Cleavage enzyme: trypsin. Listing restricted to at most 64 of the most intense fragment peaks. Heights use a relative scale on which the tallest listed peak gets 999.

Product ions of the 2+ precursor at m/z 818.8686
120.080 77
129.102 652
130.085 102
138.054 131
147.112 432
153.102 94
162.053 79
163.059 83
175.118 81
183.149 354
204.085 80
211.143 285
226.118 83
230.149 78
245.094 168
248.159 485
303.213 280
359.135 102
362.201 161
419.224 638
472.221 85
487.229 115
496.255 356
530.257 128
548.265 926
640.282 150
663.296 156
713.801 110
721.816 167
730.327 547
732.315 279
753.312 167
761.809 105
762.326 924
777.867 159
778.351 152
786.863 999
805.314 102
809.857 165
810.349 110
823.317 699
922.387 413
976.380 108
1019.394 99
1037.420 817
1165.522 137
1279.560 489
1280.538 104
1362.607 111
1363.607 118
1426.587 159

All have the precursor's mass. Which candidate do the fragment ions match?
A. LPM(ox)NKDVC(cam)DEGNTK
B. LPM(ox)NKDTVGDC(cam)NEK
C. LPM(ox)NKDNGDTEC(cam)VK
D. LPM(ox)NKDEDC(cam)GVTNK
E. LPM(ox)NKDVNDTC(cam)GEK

Candidate A, LPM(ox)NKDVC(cam)DEGNTK.

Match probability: 0.99
Ion assignments: 147.112 y1, 248.159 y2, 362.201 y3, 419.224 y4, 548.265 y5, 663.296 y6, 823.317 y7, 922.387 y8, 1037.420 y9, 1165.522 y10, 1279.560 y11, 640.282 y11^2, 1426.587 y12, 713.801 y12^2, 762.326 y13^2, 211.143 b2, 472.221 b4, 129.102 y1-H2O, 130.085 y1-NH3, 230.149 y2-H2O, 530.257 y5-H2O, 805.314 y7-H2O, 1019.394 y9-H2O, 730.327 y13-CH4SO^2, 753.312 y13-H2O^2, 183.149 a2, 786.863 p-CH4SO^2, 809.857 p-H2O^2, 810.349 p-NH3^2, 245.094 internal-PM(ox), 359.135 internal-PM(ox)N, 487.229 internal-PM(ox)NK